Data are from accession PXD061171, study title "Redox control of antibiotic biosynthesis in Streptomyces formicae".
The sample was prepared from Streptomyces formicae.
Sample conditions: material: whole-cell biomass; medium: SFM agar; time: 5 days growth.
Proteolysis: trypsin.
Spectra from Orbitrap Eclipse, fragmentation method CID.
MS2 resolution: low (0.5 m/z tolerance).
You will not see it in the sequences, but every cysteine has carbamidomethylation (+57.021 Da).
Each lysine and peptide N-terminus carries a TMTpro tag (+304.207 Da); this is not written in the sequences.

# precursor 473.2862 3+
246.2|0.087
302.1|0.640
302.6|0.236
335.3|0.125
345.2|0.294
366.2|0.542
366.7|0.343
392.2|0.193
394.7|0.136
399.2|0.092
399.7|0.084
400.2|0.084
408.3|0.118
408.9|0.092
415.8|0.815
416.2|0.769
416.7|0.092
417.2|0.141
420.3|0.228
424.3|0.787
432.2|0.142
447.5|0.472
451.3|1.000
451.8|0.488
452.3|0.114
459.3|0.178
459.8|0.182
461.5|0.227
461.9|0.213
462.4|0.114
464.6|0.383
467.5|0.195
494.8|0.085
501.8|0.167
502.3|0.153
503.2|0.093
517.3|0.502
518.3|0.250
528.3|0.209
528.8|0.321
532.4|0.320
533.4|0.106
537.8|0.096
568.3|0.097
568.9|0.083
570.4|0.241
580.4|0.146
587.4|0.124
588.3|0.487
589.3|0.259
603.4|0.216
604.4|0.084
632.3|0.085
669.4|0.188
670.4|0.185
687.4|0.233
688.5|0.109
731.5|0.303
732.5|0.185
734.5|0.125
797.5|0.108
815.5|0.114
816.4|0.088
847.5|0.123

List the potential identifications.
NIAQVATAVAR [high, 99%]

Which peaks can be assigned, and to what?
246.2: y(2) | 345.2: y(3) | 399.2: y(4)-NH3 or y(8)-H2O 2+ | 408.3: y(8) 2+ | 415.8: b(5) 2+ | 416.2: y(4) | 451.3: b(6) 2+ | 467.5: p-H2O 3+ | 501.8: b(7) 2+ | 517.3: y(5) | 532.4: b(2) | 533.4: b(2) 13C | 588.3: y(6) | 603.4: b(3) | 604.4: b(3) 13C | 687.4: y(7) | 688.5: y(7) 13C | 731.5: b(4) | 732.5: b(4) 13C | 815.5: y(8)

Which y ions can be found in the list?
y2, y3, y4, y5, y6, y7 and y8.

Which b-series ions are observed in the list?
b2, b3, b4, b5, b6 and b7.